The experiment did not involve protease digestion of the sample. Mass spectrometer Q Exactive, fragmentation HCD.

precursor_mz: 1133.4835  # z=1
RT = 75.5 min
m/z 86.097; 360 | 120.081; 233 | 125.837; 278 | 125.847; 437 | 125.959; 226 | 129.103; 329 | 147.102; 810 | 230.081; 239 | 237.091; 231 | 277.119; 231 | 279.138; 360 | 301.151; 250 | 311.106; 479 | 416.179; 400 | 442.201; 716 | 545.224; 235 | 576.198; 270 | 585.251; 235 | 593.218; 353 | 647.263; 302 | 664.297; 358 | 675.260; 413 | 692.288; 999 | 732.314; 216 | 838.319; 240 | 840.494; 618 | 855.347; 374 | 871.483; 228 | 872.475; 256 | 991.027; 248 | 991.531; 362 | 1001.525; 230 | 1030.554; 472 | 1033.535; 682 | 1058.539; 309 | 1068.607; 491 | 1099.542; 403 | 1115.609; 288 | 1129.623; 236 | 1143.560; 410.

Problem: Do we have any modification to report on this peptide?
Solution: Yes, record oxidation on M8.

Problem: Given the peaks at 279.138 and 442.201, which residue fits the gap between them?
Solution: The match is tyrosine (Y): gap 163.063, residue mass 163.063.

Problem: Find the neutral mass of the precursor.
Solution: 1132.476 Da, found by subtracting 1.00728 from the m/z and multiplying the difference by 1.

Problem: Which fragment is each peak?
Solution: 86.097: imm L/I, 120.081: imm F, 277.119: b2, 279.138: y2, 301.151: internal SNV, 416.179: internal DSNV, 442.201: y3, 576.198: b5-NH3, 593.218: b5, 664.297: a6, 675.260: b6-NH3, 692.288: b6, 838.319: b7-NH3, 855.347: b7

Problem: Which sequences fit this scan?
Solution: FEDSNVYM[+15.9949]L
Confidence: 99%